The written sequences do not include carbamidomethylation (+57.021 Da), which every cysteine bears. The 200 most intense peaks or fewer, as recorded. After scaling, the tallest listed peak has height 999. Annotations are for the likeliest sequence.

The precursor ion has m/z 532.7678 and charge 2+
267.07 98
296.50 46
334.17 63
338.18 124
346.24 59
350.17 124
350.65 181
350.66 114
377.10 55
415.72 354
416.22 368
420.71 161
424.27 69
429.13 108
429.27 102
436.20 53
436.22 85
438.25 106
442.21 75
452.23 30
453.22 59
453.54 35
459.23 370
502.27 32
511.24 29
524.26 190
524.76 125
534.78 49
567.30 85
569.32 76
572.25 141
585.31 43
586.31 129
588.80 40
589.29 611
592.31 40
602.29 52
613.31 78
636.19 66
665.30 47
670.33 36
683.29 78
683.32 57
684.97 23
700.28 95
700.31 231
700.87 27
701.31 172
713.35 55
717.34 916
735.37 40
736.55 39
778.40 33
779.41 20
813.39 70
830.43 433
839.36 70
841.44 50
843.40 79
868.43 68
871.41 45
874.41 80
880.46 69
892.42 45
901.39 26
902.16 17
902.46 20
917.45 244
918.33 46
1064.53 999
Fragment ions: {"1064.53": "precursor", "717.34": "y5", "589.29": "y4", "830.43": "y6", "459.23": "y7++", "415.72": "y6++", "917.45": "y7", "700.31": "y5-NH3", "524.26": "precursor-NH3++", "572.25": "y4-NH3", "524.76": "precursor-NH3++ M+1", "338.18": "y2", "350.66": "y5-NH3++", "613.31": "b5", "813.39": "y6-NH3", "585.31": "a5", "452.23": "y3"}
Proposed sequence: FSLQHNYR
Estimated confidence: 0.99
Mods: none | Elemental formula: C48H69N15O13 | Error: +1.1 ppm | Intensity explained: 57% | Backbone bonds with an ion: 6 of 7 | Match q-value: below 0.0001 | Residues whose order the peaks leave open: Y7-R8

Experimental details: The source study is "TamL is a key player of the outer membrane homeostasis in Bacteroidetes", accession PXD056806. The sample originates from Flavobacterium johnsoniae. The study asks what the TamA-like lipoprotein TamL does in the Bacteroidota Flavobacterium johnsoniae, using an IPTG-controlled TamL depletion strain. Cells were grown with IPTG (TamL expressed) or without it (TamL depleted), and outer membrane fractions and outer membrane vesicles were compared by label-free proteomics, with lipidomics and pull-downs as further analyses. Sample details: medium: CYE medium. The proteins were cleaved with trypsin. The spectra were recorded on timsTOF Pro.